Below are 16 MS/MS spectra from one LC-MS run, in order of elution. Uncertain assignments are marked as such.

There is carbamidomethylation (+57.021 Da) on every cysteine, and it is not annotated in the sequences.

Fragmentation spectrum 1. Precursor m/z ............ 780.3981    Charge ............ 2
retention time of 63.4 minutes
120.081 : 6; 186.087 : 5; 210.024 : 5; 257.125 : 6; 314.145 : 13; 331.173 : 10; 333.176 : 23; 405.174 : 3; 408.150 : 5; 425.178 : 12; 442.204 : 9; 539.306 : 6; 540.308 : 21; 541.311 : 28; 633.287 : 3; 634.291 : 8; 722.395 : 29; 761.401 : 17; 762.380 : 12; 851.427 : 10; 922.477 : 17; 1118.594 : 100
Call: AGQGQPVAEPAELHR 90%
Precursor mass error: -2.3 ppm
Assigned peaks:
mz,ion
186.087,internal GQ
257.125,b3
314.145,b4
425.178,b5-NH3
442.204,b5
722.395,y6
851.427,y7
922.477,y8
1118.594,y10

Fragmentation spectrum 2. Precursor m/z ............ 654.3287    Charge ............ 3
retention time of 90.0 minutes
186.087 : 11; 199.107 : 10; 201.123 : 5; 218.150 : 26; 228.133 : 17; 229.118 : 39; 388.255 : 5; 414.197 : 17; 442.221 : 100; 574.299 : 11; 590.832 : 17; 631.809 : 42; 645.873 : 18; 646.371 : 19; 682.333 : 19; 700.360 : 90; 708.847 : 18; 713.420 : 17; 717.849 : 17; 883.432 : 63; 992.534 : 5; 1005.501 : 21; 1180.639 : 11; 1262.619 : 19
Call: IDANIATPDHNVPTTPER 90%
Precursor mass error: -0.4 ppm
Assigned peaks:
mz,ion
186.087,internal AN
199.107,internal TP
201.123,a2
228.133,internal NI
229.118,b2
414.197,b4
631.809,y11^2+
682.333,y12^2+
700.360,y6
708.847,y13-H2O^2+
717.849,y13^2+
1262.619,y11

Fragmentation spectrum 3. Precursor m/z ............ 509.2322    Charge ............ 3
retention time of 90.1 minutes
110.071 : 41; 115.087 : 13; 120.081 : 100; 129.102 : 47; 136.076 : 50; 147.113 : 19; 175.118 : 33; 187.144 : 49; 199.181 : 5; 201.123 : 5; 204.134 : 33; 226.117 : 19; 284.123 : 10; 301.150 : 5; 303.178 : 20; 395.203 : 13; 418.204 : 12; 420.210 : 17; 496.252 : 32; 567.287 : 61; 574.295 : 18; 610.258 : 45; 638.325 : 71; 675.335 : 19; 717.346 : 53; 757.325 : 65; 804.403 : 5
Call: HEQSAGFMAATYGR 99%
Precursor mass error: -2.1 ppm
Assigned peaks:
mz,ion
110.071,Imm-H
120.081,Imm-F
136.076,Imm-Y
175.118,y1
395.203,y3
496.252,y4
567.287,y5
610.258,b6
638.325,y6
757.325,b7

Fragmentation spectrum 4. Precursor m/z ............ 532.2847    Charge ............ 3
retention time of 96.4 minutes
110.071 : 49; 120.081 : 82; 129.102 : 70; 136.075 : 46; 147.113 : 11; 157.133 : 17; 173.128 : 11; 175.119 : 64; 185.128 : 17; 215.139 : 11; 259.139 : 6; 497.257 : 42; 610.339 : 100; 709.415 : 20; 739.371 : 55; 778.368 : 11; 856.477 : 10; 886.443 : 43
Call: RPLNEEFVLNHAR 90%
Precursor mass error: -3.3 ppm
Assigned peaks:
mz,ion
110.071,Imm-H
120.081,Imm-F
175.119,y1
497.257,y4
610.339,b5
709.415,y6
739.371,b6
856.477,y7
886.443,b7

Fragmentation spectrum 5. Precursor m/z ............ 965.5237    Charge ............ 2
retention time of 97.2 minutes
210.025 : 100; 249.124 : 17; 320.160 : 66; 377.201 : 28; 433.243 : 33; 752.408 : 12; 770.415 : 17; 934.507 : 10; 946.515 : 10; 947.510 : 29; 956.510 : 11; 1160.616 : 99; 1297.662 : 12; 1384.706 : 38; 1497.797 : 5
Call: TFAIISHPDAGKTTITEK 90%
Precursor mass error: +6.3 ppm
Assigned peaks:
mz,ion
249.124,b2
320.160,b3
377.201,y3
433.243,b4
752.408,b7-H2O
770.415,b7
956.510,p-H2O^2+
1160.616,y11
1297.662,y12
1384.706,y13
1497.797,y14

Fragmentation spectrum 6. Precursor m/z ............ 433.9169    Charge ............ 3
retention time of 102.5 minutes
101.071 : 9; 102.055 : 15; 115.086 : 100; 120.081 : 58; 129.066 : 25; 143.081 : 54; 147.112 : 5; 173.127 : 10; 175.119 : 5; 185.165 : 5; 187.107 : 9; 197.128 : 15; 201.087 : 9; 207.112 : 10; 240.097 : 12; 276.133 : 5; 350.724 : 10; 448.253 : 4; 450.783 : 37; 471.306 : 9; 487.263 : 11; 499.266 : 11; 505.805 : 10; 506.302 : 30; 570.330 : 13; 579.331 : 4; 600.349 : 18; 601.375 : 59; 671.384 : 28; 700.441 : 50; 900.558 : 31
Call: AAEQSIVNALRK 90%
Precursor mass error: -1.4 ppm
Assigned peaks:
mz,ion
101.071,Imm-Q
102.055,Imm-E
115.086,a2
143.081,b2
147.112,y1
201.087,internal AE
350.724,y6^2+
450.783,y8^2+
505.805,y9-H2O^2+
506.302,y9-NH3^2+
570.330,y10-H2O^2+
579.331,y10^2+
601.375,y5
700.441,y6
900.558,y8

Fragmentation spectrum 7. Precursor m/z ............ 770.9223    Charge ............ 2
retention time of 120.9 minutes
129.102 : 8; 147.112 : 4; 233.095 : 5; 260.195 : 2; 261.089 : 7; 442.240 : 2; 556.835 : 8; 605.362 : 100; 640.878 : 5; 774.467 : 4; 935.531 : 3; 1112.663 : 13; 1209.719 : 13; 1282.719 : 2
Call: EMAPPQISAEVLKK 90%
Precursor mass error: -2.0 ppm
Assigned peaks:
mz,ion
129.102,y1-H2O
147.112,y1
233.095,a2
261.089,b2
556.835,y10^2+
605.362,y11^2+
640.878,y12^2+
774.467,y7
1112.663,y10
1209.719,y11

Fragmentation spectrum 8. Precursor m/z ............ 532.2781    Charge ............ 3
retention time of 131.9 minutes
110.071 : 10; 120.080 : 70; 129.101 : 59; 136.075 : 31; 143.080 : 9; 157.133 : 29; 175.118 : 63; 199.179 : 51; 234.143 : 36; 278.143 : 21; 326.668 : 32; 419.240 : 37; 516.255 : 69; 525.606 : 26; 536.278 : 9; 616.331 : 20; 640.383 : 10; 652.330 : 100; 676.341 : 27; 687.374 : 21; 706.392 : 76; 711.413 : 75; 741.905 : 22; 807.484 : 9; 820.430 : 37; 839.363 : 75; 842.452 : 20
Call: ARADLLAMTPHGWR 90%
Precursor mass error: -4.6 ppm
Assigned peaks:
mz,ion
110.071,Imm-H
175.118,y1
278.143,y4^2+
326.668,y5^2+
640.383,b6
652.330,y5
711.413,b7
842.452,b8

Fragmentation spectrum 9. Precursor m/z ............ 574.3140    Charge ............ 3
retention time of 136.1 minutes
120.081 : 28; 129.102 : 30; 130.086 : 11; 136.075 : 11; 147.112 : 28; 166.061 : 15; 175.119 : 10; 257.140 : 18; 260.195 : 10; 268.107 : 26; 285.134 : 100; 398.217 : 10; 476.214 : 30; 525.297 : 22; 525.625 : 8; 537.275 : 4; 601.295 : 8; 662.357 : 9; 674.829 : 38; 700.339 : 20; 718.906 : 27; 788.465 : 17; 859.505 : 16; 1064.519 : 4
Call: FHLAQQHAGMLNILK 99%
Precursor mass error: -2.4 ppm
Assigned peaks:
mz,ion
120.081,Imm-F
129.102,y1-H2O
130.086,y1-NH3
147.112,y1
257.140,a2
260.195,y2
285.134,b2
398.217,b3
662.357,y12^2+
674.829,b12^2+
718.906,y13^2+
788.465,y7
859.505,y8

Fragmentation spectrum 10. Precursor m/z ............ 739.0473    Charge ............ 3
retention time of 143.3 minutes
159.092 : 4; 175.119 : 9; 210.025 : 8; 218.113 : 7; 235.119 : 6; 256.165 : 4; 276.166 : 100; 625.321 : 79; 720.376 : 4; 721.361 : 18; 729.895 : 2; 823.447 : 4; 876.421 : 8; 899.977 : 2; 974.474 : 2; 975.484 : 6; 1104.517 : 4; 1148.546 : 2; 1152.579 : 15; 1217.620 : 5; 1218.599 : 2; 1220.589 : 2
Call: QIRDEAYVEIKLPGADQAAQ 90%
Precursor mass error: -3.6 ppm
Assigned peaks:
mz,ion
218.113,y2
729.895,b12^2+
876.421,b7
899.977,b16^2+
975.484,b8
1104.517,b9
1217.620,b10

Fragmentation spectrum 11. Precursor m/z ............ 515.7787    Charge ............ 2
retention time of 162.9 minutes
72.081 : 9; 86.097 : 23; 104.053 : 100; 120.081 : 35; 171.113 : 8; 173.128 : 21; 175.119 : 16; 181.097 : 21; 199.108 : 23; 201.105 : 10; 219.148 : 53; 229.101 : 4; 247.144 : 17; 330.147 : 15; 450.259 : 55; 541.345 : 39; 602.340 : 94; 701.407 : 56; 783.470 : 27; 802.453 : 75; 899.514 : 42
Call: MPTVGAWLR 99%
Precursor mass error: -0.1 ppm
Assigned peaks:
mz,ion
72.081,Imm-V
86.097,Imm-L/I
104.053,Imm-M
171.113,internal PT-CO
175.119,y1
181.097,internal PT-H2O
199.108,internal PT
201.105,a2
229.101,b2
330.147,b3
450.259,y8^2+
602.340,y5
701.407,y6
802.453,y7
899.514,y8

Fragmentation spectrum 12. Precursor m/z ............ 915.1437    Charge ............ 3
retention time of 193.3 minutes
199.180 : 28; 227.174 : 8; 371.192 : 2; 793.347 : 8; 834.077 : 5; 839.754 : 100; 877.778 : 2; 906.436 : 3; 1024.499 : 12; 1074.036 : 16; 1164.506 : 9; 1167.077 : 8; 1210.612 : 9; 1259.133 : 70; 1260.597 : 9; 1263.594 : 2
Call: ILPSSVVNDAVKEKVEEIETEQMR 90%
Precursor mass error: -0.6 ppm
Assigned peaks:
mz,ion
199.180,a2
227.174,b2
371.192,internal PSSV
793.347,y6
839.754,y22^3+
906.436,y7
1024.499,y17^2+
1074.036,y18^2+
1164.506,y9
1167.077,y20^2+
1210.612,y21^2+
1259.133,y22^2+
1263.594,y10

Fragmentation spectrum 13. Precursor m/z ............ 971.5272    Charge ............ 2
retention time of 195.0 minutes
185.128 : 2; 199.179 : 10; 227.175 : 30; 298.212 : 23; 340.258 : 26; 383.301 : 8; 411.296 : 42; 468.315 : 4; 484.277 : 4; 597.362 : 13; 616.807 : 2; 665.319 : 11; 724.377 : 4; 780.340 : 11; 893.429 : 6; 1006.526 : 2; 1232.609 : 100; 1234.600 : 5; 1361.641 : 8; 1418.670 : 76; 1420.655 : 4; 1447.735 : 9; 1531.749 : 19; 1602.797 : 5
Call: LLLAIGEPELIDTSTNSR 50% or LLLAIGEPELLDTSTNSR 50%
I/L variants: identical fragment masses.
Assigned peaks for the first candidate:
mz,ion
185.128,internal LA
199.179,a2
227.175,b2
298.212,internal LLA
340.258,b3
383.301,a4
411.296,b4
616.807,y11^2+
665.319,y6
780.340,y7
893.429,y8
1232.609,y11
1361.641,y12
1418.670,y13
1531.749,y14
1602.797,y15

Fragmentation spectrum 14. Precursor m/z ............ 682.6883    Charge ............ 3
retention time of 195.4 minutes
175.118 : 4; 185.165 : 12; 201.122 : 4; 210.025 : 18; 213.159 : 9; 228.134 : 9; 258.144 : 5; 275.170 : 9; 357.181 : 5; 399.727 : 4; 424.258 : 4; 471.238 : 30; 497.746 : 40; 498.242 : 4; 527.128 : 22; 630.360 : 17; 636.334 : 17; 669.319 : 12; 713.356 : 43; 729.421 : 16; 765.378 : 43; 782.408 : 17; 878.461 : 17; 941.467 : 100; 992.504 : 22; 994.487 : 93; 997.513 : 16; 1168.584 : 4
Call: LGRGVDDLDLNLEDFVQK 90%
Precursor mass error: +0.1 ppm
Assigned peaks:
mz,ion
228.134,internal LN
258.144,y2-NH3
275.170,y2
357.181,b7^2+
471.238,b9^2+
636.334,y5
713.356,b7
765.378,y6
878.461,y7
941.467,b9
992.504,y8
1168.584,b11

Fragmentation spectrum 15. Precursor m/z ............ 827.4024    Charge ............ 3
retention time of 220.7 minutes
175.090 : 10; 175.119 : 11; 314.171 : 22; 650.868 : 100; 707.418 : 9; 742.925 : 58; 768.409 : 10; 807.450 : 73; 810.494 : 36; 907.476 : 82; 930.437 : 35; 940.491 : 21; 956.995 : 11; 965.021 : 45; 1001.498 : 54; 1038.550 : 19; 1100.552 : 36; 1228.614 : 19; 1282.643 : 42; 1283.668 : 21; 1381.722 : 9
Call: AMDSYVTSLMVNDLTAHAANSLR 90%
Precursor mass error: +0.7 ppm
Assigned peaks:
mz,ion
175.090,a2
175.119,y1
768.409,y7
907.476,y17^2+
940.491,y9
956.995,y18^2+
1282.643,y12
1381.722,y13

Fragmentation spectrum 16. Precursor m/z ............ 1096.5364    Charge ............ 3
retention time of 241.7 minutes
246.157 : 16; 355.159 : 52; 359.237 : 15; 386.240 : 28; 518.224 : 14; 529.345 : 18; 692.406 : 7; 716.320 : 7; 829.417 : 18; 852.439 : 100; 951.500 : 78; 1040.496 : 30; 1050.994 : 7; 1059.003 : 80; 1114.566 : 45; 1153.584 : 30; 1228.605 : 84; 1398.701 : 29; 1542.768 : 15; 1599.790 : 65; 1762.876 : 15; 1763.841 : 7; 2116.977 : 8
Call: EMGEVGLLGATIPEQYGGSGLNYVCYGLIAR 99%
Precursor mass error: -3.9 ppm
Assigned peaks:
mz,ion
246.157,y2
355.159,internal PEQ
359.237,y3
518.224,internal PEQY
529.345,y5
692.406,y6
716.320,b7
829.417,b8
852.439,y7
951.500,y8
1040.496,b11-H2O
1059.003,y19^2+
1114.566,y9
1153.584,b12-H2O
1228.605,y10
1398.701,y12
1542.768,y14
1599.790,y15
1762.876,y16
2116.977,y19

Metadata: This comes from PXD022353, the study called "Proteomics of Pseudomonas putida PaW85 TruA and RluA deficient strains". Organism(s): Pseudomonas putida KT2440. Conditions of this sample: strain: PaW85 (KT2440 isogenic); material: whole cells; genotype: wild type; medium: M9 glucose + casamino acids; time: mid-log phase. Proteins were proteolysed with trypsin. Analysis was carried out on LTQ Orbitrap XL.